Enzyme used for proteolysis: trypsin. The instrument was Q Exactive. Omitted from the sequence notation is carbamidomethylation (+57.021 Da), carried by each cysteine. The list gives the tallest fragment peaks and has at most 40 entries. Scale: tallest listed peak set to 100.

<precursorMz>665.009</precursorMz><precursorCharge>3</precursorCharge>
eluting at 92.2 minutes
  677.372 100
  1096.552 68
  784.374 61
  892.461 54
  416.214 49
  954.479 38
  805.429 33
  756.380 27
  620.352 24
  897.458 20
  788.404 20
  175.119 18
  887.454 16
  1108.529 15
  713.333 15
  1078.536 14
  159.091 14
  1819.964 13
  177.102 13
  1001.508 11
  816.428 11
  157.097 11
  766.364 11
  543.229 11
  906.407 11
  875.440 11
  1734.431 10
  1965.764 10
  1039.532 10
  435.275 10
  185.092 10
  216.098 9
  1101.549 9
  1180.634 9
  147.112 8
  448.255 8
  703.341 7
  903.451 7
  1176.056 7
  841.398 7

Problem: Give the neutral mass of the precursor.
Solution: Taking the proton mass 1.00728 off the m/z and then multiplying by 3 gives 1992.005 Da.

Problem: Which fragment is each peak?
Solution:
* 175.12 = y1 +R
* 435.28 = y3 +FL
* 620.35 = y5 +GQ
* 677.37 = y6 +G
* 805.43 = y7 +Q
* 892.46 = y8 +S
* 1039.53 = y9 +F
* 1096.55 = y10 +G
* 713.33 = b6
* 784.37 = b7 +A
* 897.46 = b8 +I
* 954.48 = b9 +G
* 1101.55 = b10 +F
* 788.40 = y7-17
* 875.44 = y8-17
* 1078.54 = y10-18
* 766.36 = b7-18
* 756.38 = a7
* 216.10 = internal SQ

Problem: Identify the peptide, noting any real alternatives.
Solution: LQHGYNAIGFSQGGQFLR
Probability correct: 0.99

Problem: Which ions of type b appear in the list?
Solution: b6, b7, b8, b9 and b10.

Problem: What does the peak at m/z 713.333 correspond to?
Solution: m/z 713.333 is labelled b6, which refers to the first 6 residues (LQHGYN), charge 1+.